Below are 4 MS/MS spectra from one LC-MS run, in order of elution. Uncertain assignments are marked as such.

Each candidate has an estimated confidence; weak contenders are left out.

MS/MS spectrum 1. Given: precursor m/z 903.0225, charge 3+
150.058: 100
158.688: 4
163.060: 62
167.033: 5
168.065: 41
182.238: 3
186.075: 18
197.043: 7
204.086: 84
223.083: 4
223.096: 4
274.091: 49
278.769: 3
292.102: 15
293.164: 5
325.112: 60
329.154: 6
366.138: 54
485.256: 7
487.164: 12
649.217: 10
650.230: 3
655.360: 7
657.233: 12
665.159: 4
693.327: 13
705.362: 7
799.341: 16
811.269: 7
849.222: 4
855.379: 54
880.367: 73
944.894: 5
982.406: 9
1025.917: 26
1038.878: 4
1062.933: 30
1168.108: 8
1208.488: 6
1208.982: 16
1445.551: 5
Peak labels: nothing assigned
Ranking: no reliable match

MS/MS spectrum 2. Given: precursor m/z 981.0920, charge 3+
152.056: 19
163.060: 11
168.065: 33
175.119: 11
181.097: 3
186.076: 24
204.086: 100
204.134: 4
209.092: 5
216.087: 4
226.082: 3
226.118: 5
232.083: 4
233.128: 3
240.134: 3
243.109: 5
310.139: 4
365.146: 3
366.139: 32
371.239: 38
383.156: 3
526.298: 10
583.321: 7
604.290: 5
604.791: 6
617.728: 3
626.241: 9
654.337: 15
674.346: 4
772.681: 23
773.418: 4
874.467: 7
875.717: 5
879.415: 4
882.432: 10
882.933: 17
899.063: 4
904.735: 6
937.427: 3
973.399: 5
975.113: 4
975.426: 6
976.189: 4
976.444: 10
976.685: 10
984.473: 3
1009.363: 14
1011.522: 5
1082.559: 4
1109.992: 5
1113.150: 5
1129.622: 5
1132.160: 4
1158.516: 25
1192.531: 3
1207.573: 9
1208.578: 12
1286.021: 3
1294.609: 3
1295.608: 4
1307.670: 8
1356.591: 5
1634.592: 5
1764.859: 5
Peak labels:
m/z 175.119: y1 +R
m/z 371.239: y3 +PV
m/z 674.346: y6 +TSD
m/z 773.418: y7 +V
m/z 874.467: y8 +T
m/z 1011.522: y9 +H
m/z 1082.559: y10 +A
m/z 1307.670: y12 +PQ
m/z 654.337: y12^2
m/z 1109.992: y20^2
m/z 1158.516: y21^2 +P
m/z 209.092: b2 +[Gln->pyro-Glu]-QP
m/z 383.156: b4 +SS
m/z 626.241: b6 +QD
m/z 1634.592: b15
m/z 1286.021: b24^2
m/z 365.146: b4-H2O
m/z 181.097: a2
m/z 975.426: precursor-NH3^3
m/z 310.139: internal DPP
Ranking: {"[Gln->pyro-Glu]-QPSSQDPPDASHC[Carbamidomethyl]EDPQAHTVTSDPVR": "90%"}

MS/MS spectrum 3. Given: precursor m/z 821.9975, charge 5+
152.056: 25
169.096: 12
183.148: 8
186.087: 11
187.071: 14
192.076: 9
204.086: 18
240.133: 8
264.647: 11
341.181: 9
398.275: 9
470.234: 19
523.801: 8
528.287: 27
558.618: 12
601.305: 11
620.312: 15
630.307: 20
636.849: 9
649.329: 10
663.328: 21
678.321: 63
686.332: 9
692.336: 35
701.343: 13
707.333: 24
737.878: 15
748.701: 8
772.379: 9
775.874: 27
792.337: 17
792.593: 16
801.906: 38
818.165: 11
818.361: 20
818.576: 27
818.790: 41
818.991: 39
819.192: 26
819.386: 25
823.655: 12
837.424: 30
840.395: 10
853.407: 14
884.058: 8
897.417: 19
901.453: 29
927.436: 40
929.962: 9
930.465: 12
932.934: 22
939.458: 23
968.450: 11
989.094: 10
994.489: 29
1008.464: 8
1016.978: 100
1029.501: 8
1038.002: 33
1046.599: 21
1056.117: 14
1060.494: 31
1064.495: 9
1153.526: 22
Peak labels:
m/z 630.307: y5
m/z 701.343: y6 +A
m/z 927.436: y8 +PE
m/z 1064.495: y9 +H
m/z 775.874: y14^2
m/z 840.395: y15^2 +E
m/z 897.417: y16^2 +N
m/z 932.934: y17^2 +A
m/z 968.450: y18^2 +A
m/z 1016.978: y19^2 +P
m/z 678.321: y19^3
m/z 1060.494: y20^2 +S
m/z 707.333: y20^3
m/z 1153.526: y22^2 +GE
m/z 398.275: b4
m/z 1046.599: b10
m/z 523.801: b10^2
m/z 636.849: b12^2 +PE
m/z 1008.464: y19-NH3^2
m/z 240.133: internal PAA
m/z 649.329: internal PVESHV
Ranking: {"KVVAPVESHVPESNQAQGESPAANEGTTVQHPEAPQEEK": "90%"}

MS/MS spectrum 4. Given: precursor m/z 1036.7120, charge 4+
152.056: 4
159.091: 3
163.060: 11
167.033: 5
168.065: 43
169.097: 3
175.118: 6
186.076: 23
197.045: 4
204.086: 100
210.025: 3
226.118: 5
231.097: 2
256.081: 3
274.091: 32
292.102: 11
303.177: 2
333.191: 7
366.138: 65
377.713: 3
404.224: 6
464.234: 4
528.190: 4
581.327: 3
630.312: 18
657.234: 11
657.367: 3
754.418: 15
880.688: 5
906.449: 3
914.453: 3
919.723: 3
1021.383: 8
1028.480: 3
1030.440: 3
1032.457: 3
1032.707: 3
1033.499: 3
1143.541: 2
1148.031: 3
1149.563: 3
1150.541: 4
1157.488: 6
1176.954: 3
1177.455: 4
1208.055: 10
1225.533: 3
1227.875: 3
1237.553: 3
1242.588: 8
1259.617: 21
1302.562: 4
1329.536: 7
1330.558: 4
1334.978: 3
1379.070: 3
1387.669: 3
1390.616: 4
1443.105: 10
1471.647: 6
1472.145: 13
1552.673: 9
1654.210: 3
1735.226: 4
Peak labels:
m/z 333.191: y2 +WK
m/z 464.234: y3 +M
m/z 906.449: y7
m/z 1259.617: y10 +PQQ
m/z 630.312: y10^2
m/z 1387.669: y11 +Q
m/z 1237.553: b11
m/z 1329.536: b24^2
m/z 1379.070: b25^2 +V
m/z 1443.105: b26^2 +Q
m/z 1242.588: y10-NH3
m/z 1032.457: precursor-NH3^4
m/z 159.091: Imm-W
m/z 1032.707: precursor-NH3^4 M+1
Ranking: {"YGTELNQGDMKPPSYDSDEGNETEVQPQQNSQLMWK": "60%", "something unlisted": "40%"}

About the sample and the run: Digestion enzyme: trypsin. MS/MS fragmentation: HCD.